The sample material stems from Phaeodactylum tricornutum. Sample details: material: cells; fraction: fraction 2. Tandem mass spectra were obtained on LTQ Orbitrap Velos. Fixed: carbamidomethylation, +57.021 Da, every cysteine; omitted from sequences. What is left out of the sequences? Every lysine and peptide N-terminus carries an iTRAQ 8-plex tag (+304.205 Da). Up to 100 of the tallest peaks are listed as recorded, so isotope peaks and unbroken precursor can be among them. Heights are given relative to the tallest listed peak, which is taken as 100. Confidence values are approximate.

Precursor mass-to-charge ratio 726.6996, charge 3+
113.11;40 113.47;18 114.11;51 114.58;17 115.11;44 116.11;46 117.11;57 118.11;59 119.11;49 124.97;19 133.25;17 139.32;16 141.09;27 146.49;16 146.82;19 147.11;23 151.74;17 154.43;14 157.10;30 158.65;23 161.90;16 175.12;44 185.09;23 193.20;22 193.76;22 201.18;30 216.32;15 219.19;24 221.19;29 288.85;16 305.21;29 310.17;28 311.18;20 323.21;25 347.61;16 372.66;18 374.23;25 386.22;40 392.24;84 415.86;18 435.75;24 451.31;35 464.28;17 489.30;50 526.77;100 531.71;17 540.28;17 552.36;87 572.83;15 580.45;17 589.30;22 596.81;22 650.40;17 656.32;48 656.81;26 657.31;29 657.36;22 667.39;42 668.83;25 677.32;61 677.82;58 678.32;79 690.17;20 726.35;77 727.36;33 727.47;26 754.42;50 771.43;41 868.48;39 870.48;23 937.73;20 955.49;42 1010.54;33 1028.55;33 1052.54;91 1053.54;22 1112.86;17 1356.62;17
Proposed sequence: SPS[+79.9663]VNVGTPSNSDTK [0.80] / S[+79.9663]PSVNVGTPSNSDTK [0.15]
The fragments leave the site open.
Precursor neutral mass: 2177.077 Da
Matched peaks (top candidate): 113.11 reporter ion, 114.11 reporter ion, 115.11 reporter ion, 116.11 reporter ion, 117.11 reporter ion, 118.11 reporter ion, 119.11 reporter ion, 157.10 int. VG, 185.09 int. PS, 305.21 tag ion, 392.24 b(1), 451.31 y(1), 489.30 b(2), 526.77 y(7)^2, 552.36 y(2), 596.81 y(9)-H2O^2, 667.39 y(3), 754.42 y(4), 771.43 b(5)-H3PO4, 870.48 b(6)-H3PO4, 955.49 y(6), 1028.55 b(8)-H3PO4, 1052.54 y(7), 1053.54 y(7) isotope